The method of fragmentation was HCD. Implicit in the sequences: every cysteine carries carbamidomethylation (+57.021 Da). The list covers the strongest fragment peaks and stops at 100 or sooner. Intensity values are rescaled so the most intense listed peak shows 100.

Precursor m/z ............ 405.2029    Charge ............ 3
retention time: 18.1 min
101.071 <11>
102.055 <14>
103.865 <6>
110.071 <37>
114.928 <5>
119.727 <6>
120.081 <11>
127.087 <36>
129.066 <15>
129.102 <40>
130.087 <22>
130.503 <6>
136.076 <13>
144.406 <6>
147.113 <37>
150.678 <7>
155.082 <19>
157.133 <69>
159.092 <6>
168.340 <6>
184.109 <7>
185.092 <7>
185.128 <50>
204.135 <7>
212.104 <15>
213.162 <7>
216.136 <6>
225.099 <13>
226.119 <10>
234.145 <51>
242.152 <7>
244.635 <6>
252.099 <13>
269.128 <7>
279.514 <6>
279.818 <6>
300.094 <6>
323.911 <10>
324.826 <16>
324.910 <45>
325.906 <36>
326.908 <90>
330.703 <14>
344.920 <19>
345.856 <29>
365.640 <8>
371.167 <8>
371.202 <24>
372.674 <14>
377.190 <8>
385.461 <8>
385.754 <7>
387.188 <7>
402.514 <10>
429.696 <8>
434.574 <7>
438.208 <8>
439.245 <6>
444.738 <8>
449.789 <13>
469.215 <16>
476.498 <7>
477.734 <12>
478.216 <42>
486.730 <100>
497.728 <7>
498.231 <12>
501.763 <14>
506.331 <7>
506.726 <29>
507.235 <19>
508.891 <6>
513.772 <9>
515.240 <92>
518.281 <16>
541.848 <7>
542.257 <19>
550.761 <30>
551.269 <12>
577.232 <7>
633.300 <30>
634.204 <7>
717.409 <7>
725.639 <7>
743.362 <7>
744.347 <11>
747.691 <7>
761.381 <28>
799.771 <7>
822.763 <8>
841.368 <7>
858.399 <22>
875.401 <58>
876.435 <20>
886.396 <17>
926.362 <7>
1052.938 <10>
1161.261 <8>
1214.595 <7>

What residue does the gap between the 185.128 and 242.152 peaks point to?
The gap is 57.024, which matches glycine (G), residue mass 57.021.

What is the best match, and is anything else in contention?
LAGPNQDFHSK
How sure: 0.99
Other contenders: none

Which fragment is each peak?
{"101.071": "Q immonium", "110.071": "H immonium", "120.081": "F immonium", "127.087": "int(GP-CO)", "129.066": "int(AG)", "129.102": "y1-H2O", "130.087": "y1-NH3", "147.113": "y1", "155.082": "int(GP)", "157.133": "a2", "184.109": "int(PN-CO)", "185.128": "b2", "212.104": "int(PN)", "216.136": "y2-H2O", "225.099": "int(HS)", "226.119": "int(AGP)", "234.145": "y2", "242.152": "b3", "371.202": "y3", "372.674": "y6-NH3++", "429.696": "y7-NH3++", "438.208": "y7++", "478.216": "y8-NH3++", "486.730": "y8++", "506.726": "y9-NH3++", "515.240": "y9++", "518.281": "y4", "550.761": "y10++", "633.300": "y5", "875.401": "y7"}

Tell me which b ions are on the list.
b2 and b3.

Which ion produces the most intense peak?
m/z 486.730 represents y8++, namely the last 8 residues (PNQDFHSK), charge 2+.